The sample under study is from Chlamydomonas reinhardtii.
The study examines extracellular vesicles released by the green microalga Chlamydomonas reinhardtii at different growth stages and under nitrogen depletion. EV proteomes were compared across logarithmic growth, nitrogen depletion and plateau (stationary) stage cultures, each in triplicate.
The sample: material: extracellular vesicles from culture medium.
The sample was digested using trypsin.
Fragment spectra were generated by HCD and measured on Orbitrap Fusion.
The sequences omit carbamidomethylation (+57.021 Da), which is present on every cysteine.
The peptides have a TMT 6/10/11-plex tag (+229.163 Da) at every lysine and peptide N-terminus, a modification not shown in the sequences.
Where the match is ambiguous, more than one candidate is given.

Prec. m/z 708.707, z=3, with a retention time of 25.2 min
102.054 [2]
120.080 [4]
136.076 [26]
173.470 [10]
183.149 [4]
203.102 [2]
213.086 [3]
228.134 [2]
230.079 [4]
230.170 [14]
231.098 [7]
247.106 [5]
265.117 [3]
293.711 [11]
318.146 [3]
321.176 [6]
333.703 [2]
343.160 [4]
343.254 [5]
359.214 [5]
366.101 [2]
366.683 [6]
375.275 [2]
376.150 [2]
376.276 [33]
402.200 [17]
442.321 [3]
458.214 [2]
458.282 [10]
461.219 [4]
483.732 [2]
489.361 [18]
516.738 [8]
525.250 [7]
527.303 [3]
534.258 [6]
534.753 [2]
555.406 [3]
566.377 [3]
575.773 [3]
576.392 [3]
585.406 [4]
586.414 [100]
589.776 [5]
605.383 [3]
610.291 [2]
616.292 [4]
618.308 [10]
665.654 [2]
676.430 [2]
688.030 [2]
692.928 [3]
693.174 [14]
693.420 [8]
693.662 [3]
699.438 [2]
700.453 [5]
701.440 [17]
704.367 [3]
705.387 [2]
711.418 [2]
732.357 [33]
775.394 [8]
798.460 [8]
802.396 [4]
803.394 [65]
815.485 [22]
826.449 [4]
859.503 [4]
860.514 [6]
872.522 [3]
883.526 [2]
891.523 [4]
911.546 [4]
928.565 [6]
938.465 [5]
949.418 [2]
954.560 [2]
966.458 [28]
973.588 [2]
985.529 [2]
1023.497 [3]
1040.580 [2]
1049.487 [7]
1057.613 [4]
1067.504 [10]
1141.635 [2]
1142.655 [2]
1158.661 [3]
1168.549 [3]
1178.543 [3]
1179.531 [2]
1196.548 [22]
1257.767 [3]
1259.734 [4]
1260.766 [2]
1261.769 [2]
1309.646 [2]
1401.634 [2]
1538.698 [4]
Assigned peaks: 376.276 [y1+], 489.361 [y2+], 586.414 [y3+], 293.711 [y3++], 701.440 [y4+], 815.485 [y5+], 928.565 [y6+], 1057.613 [y7+], 1158.661 [y8+], 359.214 [b1+], 458.282 [b2+], 618.308 [b3+], 732.357 [b4+], 803.394 [b5+], 966.458 [b6+], 1067.504 [b7+], 1196.548 [b8+], 1538.698 [b11+], 798.460 [y5-NH3+], 911.546 [y6-NH3+], 1040.580 [y7-NH3+], 1141.635 [y8-NH3+], 1049.487 [b7-H2O+], 1178.543 [b8-H2O+], 1179.531 [b8-NH3+], 704.367 [a4+], 775.394 [a5+], 938.465 [a6+], 1168.549 [a8+], 203.102 [internal TE-CO], 213.086 [internal DP], 228.134 [internal LN], 230.079 [internal ND], 231.098 [internal TE], 247.106 [internal YT-H2O], 265.117 [internal YT], 343.160 [internal LND], 102.054 [Imm-E], 136.076 [Imm-Y], 230.170 [tag ion]
Sequence: EVCNAYTELNDPLK
Confidence: high, 99%
Also possible: none close
Calculated monoisotopic mass: 2123.0975 Da
Explained intensity: 70%
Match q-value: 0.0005
Protein: Lysine--tRNA ligase (CHLRE_03g160500v5, A8J7C8)
Location: 500-513
Order not shown by the fragments: none